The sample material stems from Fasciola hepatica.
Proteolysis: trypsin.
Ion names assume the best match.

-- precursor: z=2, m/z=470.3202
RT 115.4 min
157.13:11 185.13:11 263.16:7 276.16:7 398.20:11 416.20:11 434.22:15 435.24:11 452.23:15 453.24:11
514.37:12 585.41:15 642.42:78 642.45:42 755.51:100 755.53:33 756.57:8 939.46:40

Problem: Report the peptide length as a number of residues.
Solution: A total of 9 residues.

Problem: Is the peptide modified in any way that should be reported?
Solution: The answer is no.

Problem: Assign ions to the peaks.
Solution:
| m/z | ion |
|---|---|
| 514.37 | y4 |
| 585.41 | y5 |
| 642.42 | y6 |
| 755.51 | y7 |
| 185.13 | b2 |
| 157.13 | a2 |

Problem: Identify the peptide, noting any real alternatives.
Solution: ALLGALLIR
Certainty: 99%
Alternatives: n/a

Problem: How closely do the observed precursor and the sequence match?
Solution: Against the calculated m/z of 470.3211, the error is -2.0 ppm.

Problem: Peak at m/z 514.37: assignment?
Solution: At m/z 514.37: y4, corresponding to the last 4 residues (LLIR), charge 1+.